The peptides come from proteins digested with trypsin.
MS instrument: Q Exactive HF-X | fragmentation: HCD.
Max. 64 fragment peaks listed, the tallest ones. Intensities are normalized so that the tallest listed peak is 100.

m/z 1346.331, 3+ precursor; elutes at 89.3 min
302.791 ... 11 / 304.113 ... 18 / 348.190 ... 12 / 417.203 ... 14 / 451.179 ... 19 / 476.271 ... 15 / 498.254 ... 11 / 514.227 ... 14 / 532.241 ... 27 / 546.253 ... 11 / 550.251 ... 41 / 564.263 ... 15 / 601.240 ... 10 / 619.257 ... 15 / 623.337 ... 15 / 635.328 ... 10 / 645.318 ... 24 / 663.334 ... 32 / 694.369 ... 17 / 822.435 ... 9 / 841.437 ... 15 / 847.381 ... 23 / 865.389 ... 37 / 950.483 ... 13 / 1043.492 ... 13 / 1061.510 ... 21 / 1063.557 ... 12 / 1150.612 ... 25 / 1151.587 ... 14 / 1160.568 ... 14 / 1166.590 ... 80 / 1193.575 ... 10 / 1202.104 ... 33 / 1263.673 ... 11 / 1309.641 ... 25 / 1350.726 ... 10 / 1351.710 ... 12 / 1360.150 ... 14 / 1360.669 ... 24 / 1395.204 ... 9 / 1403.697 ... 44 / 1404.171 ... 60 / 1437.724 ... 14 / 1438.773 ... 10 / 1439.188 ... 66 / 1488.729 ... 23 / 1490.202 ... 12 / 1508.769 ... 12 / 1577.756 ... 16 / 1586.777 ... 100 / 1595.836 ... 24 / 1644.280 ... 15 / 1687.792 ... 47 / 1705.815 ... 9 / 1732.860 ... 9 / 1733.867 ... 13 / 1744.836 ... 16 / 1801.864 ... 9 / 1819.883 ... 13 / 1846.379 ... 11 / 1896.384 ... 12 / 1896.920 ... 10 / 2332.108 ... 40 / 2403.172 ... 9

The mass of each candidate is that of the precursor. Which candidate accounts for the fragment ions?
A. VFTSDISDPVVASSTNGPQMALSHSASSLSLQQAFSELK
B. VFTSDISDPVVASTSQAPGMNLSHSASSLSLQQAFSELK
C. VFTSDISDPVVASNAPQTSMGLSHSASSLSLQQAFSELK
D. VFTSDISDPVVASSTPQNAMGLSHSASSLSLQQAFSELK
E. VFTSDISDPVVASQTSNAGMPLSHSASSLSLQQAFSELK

Option B: VFTSDISDPVVASTSQAPGMNLSHSASSLSLQQAFSELK. b and y ions that find a matching peak: 24 for A, 29 for B, 24 for C, 24 for D and 26 for E.

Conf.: 0.99
Identified fragments:
mz,ion
476.271,y4
623.337,y5
694.369,y6
822.435,y7
950.483,y8
1063.557,y9
1150.612,y10
1263.673,y11
1350.726,y12
1437.724,y13
1508.769,y14
1595.836,y15
1732.860,y16
1819.883,y17
2332.108,y22
1166.590,y22++
2403.172,y23
1202.104,y23++
1309.641,y25++
1360.150,y26++
1403.697,y27++
1439.188,y28++
1488.729,y29++
1586.777,y31++
1644.280,y32++
1801.864,y35++
348.190,b3
550.251,b5
663.334,b6
865.389,b8
1061.510,b10
1160.568,b11
1705.815,b17
1193.575,y23-NH3++
1577.756,y31-H2O++
417.203,b4-H2O
532.241,b5-H2O
645.318,b6-H2O
847.381,b8-H2O
1043.492,b10-H2O
1687.792,b17-H2O
304.113,internal-TSD
451.179,internal-FTSD
1733.867,y16 isotope